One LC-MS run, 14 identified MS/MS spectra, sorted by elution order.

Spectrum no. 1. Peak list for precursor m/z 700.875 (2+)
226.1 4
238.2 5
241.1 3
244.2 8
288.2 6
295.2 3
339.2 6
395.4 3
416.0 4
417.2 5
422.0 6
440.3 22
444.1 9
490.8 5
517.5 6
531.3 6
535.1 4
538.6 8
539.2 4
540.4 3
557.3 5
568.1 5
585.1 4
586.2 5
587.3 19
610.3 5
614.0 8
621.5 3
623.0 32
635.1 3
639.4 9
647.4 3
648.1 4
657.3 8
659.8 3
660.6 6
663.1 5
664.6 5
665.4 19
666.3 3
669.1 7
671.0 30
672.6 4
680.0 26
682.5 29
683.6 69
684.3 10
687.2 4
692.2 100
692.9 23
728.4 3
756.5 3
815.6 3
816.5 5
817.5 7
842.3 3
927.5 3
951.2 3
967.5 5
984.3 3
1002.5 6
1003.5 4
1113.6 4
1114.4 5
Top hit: RIEGEERNELR, probability 0.99
Peak identities:
* 288.2 = y2
* 417.2 = y3
* 531.3 = y4
* 623.0 = y10(2+)
* 692.2 = precursor-H2O(2+)
* 816.5 = y6
* 927.5 = y7-H2O
* 967.5 = b8-NH3
* 1002.5 = y8
* 1003.5 = y8 13C

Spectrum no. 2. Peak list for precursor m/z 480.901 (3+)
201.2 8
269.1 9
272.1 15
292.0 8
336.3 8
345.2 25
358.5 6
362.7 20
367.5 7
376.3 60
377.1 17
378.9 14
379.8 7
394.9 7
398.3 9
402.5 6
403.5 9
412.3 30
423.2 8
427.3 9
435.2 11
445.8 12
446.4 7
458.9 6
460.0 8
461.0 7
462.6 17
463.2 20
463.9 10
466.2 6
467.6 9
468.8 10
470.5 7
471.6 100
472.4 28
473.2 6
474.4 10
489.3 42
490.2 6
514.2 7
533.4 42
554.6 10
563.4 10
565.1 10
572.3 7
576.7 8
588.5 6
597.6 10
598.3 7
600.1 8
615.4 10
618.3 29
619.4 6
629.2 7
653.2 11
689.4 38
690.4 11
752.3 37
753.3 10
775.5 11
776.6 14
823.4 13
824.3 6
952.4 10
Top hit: ADDHDVVAELNSR, probability 0.99
Peak identities:
* 345.2 = y6(2+)
* 376.3 = y3
* 377.1 = y3 13C
* 394.9 = y7(2+)
* 412.3 = b8(2+)
* 489.3 = y4
* 490.2 = y4 13C
* 533.4 = b10(2+)
* 618.3 = y5
* 619.4 = y5 13C
* 653.2 = b6
* 689.4 = y6
* 690.4 = y6 13C
* 752.3 = b7
* 753.3 = b7 13C
* 823.4 = b8
* 824.3 = b8 13C
* 952.4 = b9

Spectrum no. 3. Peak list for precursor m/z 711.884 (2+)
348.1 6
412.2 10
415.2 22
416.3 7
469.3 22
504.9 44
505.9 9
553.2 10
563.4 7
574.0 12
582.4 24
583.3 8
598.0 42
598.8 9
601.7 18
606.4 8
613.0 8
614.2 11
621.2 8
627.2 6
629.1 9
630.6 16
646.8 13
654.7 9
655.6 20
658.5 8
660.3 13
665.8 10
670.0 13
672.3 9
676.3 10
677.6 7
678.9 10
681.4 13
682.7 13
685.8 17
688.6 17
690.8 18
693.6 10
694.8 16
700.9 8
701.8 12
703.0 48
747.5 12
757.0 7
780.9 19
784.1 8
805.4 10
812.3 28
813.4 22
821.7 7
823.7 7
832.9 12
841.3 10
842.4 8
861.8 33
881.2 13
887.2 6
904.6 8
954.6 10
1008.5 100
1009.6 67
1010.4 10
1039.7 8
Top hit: LDGEPVMVIGHQK, probability 0.99
Peak identities:
* 412.2 = y3
* 415.2 = b4
* 416.3 = b4 13C
* 469.3 = y4
* 504.9 = y9(2+)
* 582.4 = y5
* 583.3 = y5 13C
* 598.0 = y11(2+)
* 681.4 = y6
* 703.0 = precursor-H2O(2+)
* 812.3 = y7
* 954.6 = b9
* 1008.5 = y9
* 1009.6 = y9 13C

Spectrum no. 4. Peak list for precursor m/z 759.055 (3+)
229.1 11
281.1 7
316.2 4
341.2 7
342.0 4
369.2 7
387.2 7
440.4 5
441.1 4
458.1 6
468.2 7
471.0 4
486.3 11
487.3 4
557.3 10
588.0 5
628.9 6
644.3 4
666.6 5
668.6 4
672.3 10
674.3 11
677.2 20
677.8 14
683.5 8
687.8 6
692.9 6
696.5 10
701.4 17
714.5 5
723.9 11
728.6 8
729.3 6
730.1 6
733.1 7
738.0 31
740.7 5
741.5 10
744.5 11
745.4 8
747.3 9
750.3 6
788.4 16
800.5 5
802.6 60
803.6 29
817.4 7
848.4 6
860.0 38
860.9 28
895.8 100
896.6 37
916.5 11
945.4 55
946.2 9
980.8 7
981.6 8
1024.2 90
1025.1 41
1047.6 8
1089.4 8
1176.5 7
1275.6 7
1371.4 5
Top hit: VESAVADPDSAASVQPAYVDRK, probability 0.90
Peak identities:
* 229.1 = b2
* 316.2 = b3
* 369.2 = b4-H2O
* 387.2 = b4
* 468.2 = b5-H2O
* 486.3 = b5
* 487.3 = b5 13C
* 557.3 = b6 or b12(2+)
* 672.3 = b7
* 677.2 = y20-H2O(3+)
* 696.5 = y13(2+)
* 714.5 = b15(2+)
* 802.6 = y15(2+)
* 848.4 = y7
* 860.0 = y16(2+)
* 895.8 = y17(2+)
* 945.4 = y18(2+)
* 1024.2 = y20(2+)

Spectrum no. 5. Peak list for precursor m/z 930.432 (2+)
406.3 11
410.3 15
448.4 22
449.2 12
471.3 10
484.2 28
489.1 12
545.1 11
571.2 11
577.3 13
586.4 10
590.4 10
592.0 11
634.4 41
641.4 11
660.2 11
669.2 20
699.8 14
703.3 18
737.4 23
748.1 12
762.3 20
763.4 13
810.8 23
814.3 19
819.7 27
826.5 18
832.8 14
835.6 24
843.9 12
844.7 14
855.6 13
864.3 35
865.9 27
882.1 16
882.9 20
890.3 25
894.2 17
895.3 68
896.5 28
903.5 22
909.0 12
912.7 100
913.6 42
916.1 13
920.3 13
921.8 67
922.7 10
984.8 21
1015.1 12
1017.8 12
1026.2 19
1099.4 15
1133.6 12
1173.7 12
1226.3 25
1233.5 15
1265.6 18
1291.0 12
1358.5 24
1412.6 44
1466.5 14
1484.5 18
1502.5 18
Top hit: NSRFEQGETFSESWR, probability 0.98
Peak identities:
* 448.4 = y3
* 577.3 = y4
* 634.4 = b5
* 762.3 = b6
* 763.4 = b6 13C
* 912.7 = y7
* 913.6 = y7 13C
* 921.8 = precursor-H2O(2+)
* 1265.6 = b11-H2O
* 1412.6 = b12

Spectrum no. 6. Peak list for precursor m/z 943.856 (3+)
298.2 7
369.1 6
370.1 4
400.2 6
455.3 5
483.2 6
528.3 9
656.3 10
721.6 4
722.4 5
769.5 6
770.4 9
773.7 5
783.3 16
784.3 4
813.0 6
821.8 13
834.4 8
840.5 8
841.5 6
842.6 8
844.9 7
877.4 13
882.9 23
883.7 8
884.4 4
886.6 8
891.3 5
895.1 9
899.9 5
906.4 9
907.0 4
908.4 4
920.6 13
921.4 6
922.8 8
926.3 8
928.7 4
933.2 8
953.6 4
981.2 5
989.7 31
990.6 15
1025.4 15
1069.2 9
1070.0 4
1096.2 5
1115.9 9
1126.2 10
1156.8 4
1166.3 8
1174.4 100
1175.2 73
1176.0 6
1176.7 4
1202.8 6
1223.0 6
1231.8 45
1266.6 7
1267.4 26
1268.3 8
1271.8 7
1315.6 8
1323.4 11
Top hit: AIIANPNSAPEQRWEAQIALQKQPR, probability 0.99
Peak identities:
* 298.2 = b3
* 369.1 = b4
* 400.2 = y3
* 483.2 = b5
* 528.3 = y4
* 656.3 = y5
* 769.5 = y6
* 783.3 = y20(3+)
* 834.4 = b9-H2O
* 840.5 = y7
* 920.6 = y24(3+)
* 953.6 = y8
* 989.7 = y16(2+)
* 1025.4 = y17(2+)
* 1174.4 = y20(2+)
* 1266.6 = y22(2+)
* 1323.4 = y23(2+)

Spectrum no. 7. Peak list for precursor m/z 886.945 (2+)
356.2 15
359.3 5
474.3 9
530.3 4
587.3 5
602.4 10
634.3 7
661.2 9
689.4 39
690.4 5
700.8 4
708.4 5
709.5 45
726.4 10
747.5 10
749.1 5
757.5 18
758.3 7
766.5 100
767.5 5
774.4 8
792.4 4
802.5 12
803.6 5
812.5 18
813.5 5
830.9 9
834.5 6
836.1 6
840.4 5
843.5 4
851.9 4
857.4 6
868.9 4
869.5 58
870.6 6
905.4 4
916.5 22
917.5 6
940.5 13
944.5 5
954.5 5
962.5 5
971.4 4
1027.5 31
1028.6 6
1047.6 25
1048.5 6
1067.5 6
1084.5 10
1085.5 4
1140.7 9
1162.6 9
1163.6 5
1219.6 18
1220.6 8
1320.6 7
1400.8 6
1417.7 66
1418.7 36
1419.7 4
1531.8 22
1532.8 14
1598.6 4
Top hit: LQNPTGDMNLSQDLAR, probability 0.99
Peak identities:
* 356.2 = b3
* 359.3 = y3
* 474.3 = y4
* 602.4 = y5
* 661.2 = y12(2+)
* 689.4 = y6
* 690.4 = y6 13C
* 708.4 = b7-H2O
* 709.5 = y13(2+)
* 726.4 = b7
* 757.5 = y14-H2O(2+)
* 766.5 = y14(2+)
* 802.5 = y7
* 803.6 = y7 13C
* 840.4 = b8-NH3
* 857.4 = b8
* 916.5 = y8
* 917.5 = y8 13C
* 954.5 = b9-NH3
* 971.4 = b9
* 1047.6 = y9
* 1048.5 = y9 13C
* 1067.5 = b10-NH3
* 1084.5 = b10
* 1085.5 = b10 13C
* 1162.6 = y10
* 1163.6 = y10 13C
* 1219.6 = y11
* 1220.6 = y11 13C
* 1320.6 = y12
* 1417.7 = y13
* 1418.7 = y13 13C
* 1531.8 = y14
* 1532.8 = y14 13C
* 1598.6 = b15

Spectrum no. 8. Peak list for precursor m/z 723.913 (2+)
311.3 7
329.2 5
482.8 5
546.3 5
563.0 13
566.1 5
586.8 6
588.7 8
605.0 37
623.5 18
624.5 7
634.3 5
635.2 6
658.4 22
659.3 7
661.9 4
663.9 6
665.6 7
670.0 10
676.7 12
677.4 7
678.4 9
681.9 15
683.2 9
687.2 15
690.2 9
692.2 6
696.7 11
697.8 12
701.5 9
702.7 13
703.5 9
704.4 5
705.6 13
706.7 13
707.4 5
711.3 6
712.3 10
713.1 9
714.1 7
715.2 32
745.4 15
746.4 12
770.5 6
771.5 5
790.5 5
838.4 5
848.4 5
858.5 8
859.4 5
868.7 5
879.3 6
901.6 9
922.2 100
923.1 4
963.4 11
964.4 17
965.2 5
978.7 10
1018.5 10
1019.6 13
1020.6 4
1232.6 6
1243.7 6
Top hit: KGELTQLMQTLGK, probability 0.90
Peak identities:
* 546.3 = y5
* 677.4 = y6
* 715.2 = precursor-H2O(2+)
* 770.5 = b7
* 790.5 = y7
* 901.6 = b8
* 1019.6 = y9
* 1020.6 = y9 13C

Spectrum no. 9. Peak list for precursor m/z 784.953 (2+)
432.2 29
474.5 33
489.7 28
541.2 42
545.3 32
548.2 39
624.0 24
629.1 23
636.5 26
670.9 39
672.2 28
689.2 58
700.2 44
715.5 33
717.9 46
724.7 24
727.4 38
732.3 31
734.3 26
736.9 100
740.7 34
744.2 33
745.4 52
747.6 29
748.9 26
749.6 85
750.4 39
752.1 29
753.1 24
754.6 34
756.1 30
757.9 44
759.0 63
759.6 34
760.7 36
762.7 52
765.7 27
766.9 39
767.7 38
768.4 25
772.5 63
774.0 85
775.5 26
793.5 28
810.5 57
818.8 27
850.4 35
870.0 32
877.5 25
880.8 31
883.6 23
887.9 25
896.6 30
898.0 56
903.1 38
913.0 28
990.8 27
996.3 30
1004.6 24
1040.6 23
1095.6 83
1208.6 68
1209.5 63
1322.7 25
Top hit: RGVVEPGDWVILTK, probability 0.90
Peak identities:
* 474.5 = y4
* 541.2 = b5
* 629.1 = y11(2+)
* 759.6 = y6
* 810.5 = b8
* 996.3 = b9
* 1095.6 = b10
* 1208.6 = b11
* 1209.5 = b11 13C

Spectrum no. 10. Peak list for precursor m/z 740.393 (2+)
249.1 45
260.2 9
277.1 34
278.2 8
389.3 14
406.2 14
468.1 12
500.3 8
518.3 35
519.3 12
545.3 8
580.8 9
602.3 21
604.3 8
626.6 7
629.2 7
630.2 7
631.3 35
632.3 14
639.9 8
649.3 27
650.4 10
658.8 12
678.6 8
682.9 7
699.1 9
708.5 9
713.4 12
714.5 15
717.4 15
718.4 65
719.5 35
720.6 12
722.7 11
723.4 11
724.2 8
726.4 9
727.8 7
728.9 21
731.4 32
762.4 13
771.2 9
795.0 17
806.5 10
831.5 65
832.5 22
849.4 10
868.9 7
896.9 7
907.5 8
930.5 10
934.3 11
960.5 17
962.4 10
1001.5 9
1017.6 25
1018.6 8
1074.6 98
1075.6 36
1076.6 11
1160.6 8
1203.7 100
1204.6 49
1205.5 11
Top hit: YLEGGELSIEEIK, probability 0.99
Peak identities:
* 249.1 = a2
* 260.2 = y2
* 277.1 = b2
* 389.3 = y3
* 406.2 = b3
* 518.3 = y4
* 519.3 = y4 13C
* 602.3 = y11(2+)
* 631.3 = y5
* 632.3 = y5 13C
* 649.3 = b6
* 650.4 = b6 13C
* 658.8 = y12(2+)
* 718.4 = y6
* 719.5 = y6 13C
* 731.4 = precursor-H2O(2+)
* 762.4 = b7
* 831.5 = y7
* 832.5 = y7 13C
* 849.4 = b8
* 960.5 = y8
* 962.4 = b9
* 1017.6 = y9
* 1018.6 = y9 13C
* 1074.6 = y10
* 1075.6 = y10 13C
* 1203.7 = y11
* 1204.6 = y11 13C

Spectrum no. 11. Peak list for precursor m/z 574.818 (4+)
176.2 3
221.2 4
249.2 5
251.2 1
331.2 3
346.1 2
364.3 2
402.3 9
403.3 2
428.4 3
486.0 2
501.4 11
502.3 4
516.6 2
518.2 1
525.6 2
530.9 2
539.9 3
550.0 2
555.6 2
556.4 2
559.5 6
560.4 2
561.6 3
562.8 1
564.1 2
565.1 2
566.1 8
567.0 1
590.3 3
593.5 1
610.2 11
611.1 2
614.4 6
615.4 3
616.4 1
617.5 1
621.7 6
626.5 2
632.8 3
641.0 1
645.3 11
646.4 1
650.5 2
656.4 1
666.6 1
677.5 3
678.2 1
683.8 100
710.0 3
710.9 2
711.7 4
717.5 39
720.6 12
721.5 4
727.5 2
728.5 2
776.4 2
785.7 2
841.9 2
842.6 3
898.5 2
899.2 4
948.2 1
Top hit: FTDAEGEKSLTFDKLIVAVGR, probability 0.99
Peak identities:
* 221.2 = a2
* 249.2 = b2
* 331.2 = y3
* 402.3 = y4
* 403.3 = y4 13C
* 428.4 = y8(2+)
* 501.4 = y5
* 502.3 = y5 13C
* 530.9 = b10-H2O(2+)
* 539.9 = b10(2+)
* 590.3 = b11(2+)
* 610.2 = y11(2+)
* 614.4 = y6
* 615.4 = y6 13C
* 645.3 = y18(3+)
* 683.8 = y19(3+)
* 710.0 = y13(2+)
* 717.5 = y20(3+)
* 727.5 = y7
* 898.5 = b16(2+)

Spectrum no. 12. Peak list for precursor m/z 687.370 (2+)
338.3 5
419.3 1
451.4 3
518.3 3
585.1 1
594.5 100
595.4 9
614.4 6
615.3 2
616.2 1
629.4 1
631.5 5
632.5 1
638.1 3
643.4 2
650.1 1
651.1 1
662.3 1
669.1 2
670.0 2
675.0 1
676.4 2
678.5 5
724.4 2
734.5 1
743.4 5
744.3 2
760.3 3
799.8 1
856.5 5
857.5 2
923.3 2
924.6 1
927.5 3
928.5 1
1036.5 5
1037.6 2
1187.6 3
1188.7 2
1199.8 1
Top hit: VSPYALEYLYR, probability 0.99
Peak identities:
* 338.3 = y2
* 451.4 = y3
* 518.3 = b5
* 594.5 = y9(2+)
* 614.4 = y4
* 615.3 = y4 13C
* 631.5 = b6
* 632.5 = b6 13C
* 638.1 = y10(2+)
* 678.5 = precursor-H2O(2+)
* 743.4 = y5
* 744.3 = y5 13C
* 760.3 = b7
* 856.5 = y6
* 857.5 = y6 13C
* 923.3 = b8
* 927.5 = y7
* 928.5 = y7 13C
* 1036.5 = b9
* 1037.6 = b9 13C
* 1187.6 = y9
* 1188.7 = y9 13C

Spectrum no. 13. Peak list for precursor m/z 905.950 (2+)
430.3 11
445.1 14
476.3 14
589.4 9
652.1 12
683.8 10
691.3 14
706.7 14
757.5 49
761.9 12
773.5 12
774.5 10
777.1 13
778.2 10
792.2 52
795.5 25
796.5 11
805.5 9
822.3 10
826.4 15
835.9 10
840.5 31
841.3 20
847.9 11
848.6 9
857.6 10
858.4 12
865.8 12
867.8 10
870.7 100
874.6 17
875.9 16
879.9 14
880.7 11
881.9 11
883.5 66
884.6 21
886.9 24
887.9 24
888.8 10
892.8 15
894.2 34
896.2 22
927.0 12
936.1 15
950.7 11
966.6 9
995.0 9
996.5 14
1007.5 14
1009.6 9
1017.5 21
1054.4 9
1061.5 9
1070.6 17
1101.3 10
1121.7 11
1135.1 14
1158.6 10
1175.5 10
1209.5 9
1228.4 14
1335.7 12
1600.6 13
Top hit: ETFIAESEM(ox)PALMGLR, probability 0.90
Peak identities:
* 476.3 = y4
* 589.4 = y5
* 691.3 = b6
* 757.5 = y7
* 1054.4 = b9
* 1335.7 = b12

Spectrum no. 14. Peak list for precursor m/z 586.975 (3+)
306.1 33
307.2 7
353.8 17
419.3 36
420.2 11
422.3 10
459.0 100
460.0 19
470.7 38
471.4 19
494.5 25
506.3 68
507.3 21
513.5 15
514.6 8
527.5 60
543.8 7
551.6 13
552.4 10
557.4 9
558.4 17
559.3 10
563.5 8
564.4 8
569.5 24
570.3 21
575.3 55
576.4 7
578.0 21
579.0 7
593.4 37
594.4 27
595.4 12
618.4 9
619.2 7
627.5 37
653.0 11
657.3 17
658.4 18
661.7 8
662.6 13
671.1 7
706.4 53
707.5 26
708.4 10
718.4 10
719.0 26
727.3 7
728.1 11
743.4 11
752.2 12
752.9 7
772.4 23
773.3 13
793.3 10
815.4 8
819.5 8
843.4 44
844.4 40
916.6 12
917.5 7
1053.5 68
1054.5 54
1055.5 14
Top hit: AGQWDVDAPLISSLMR, probability 0.99
Peak identities:
* 306.1 = y2
* 353.8 = y6(2+)
* 419.3 = y3
* 420.2 = y3 13C
* 422.3 = b8(2+)
* 459.0 = y8(2+)
* 470.7 = b9(2+)
* 494.5 = y9(2+)
* 506.3 = y4
* 507.3 = y4 13C
* 527.5 = b10(2+)
* 558.4 = b5
* 593.4 = y5
* 618.4 = b12-H2O(2+)
* 627.5 = b12(2+)
* 657.3 = b6
* 671.1 = b13(2+)
* 706.4 = y6
* 707.5 = y6 13C
* 718.4 = b14-H2O(2+)
* 727.3 = b14(2+)
* 752.2 = y13(2+)
* 772.4 = b7
* 773.3 = b7 13C
* 819.5 = y7
* 843.4 = b8
* 916.6 = y8
* 917.5 = y8 13C
* 1053.5 = b10
* 1054.5 = b10 13C

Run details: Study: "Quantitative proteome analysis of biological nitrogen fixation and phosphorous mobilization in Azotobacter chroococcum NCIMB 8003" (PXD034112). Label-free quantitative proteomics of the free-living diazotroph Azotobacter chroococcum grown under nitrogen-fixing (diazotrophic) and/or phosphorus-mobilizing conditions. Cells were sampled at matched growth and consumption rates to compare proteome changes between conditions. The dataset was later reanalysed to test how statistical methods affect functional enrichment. Sample details: organism: Azotobacter chroococcum; strain: NCIMB 8003; material: cells. Protein cleavage by trypsin. The instrument in this experiment was Orbitrap Fusion; ions were fragmented by CID. Expect fragment mass errors of up to 0.5 m/z.